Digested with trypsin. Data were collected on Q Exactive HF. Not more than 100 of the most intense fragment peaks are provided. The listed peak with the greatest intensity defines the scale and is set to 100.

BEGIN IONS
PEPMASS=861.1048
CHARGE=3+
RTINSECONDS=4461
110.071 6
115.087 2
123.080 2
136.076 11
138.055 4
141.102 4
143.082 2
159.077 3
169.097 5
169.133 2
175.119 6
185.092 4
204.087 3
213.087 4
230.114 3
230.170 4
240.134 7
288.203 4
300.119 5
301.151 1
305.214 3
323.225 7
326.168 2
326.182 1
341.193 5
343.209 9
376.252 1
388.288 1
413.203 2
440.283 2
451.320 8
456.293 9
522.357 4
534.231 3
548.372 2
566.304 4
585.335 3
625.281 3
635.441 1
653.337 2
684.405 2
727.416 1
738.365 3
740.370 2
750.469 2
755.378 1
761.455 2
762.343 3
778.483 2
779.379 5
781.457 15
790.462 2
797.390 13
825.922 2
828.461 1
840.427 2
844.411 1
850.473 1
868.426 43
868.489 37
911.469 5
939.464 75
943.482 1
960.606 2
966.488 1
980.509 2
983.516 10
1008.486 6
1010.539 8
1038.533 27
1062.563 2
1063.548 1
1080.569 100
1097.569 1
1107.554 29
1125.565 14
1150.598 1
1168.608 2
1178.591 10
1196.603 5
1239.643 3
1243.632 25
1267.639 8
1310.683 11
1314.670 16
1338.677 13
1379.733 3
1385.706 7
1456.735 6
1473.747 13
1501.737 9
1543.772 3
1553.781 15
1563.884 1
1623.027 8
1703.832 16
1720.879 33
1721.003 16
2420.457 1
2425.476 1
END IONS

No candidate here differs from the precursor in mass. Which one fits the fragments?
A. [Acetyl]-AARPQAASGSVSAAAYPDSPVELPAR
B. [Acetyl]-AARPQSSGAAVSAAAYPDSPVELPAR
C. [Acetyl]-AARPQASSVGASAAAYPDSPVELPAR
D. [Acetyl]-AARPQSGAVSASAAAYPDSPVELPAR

The answer is [Acetyl]-AARPQSSGAAVSAAAYPDSPVELPAR, option B.

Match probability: 99%
Fragment ions: y10 at 1080.569 | b10 at 939.464 | b9 at 868.426 | y8 at 868.489 | b12-H2O at 1107.554 | b11 at 1038.533 | y11 at 1243.632 | y12 at 1314.670 | y7 at 781.457 | b12 at 1125.565 | b15 at 1338.677 | a16 at 1473.747 | b8 at 797.390 | a15 at 1310.683 | immonium Y at 136.076 | b13-H2O at 1178.591 | y9 at 983.516 | y4 at 456.293 | b16 at 1501.737 | y3 at 343.209 | b14 at 1267.639 | a11 at 1010.539 | y13 at 1385.706 | y14 at 1456.735 | y1 at 175.119 | int PA at 169.097 | b8-H2O at 779.379 | b3 at 341.193 | a10 at 911.469 | int PDS at 300.119 | b13 at 1196.603 | int PD at 213.087 | b5 at 566.304 | b2 at 185.092 | int PA-CO at 141.102 | y5 at 585.335 | int SAA at 230.114 | y15 at 1543.772 | a14 at 1239.643 | int SA at 159.077 | int PDSPVE at 625.281 | a13 at 1168.608 | b7 at 740.370 | y6 at 684.405 | b6 at 653.337 | a9 at 840.427 | int SPVE at 413.203 | int AA-CO at 115.087 | int AA at 143.082 | y10-H2O at 1062.563 | y3-NH3 at 326.182 | int SAAA at 301.151 | y9-NH3 at 966.488 | y8-H2O at 850.473 | a12 at 1097.569 | y10-NH3 at 1063.548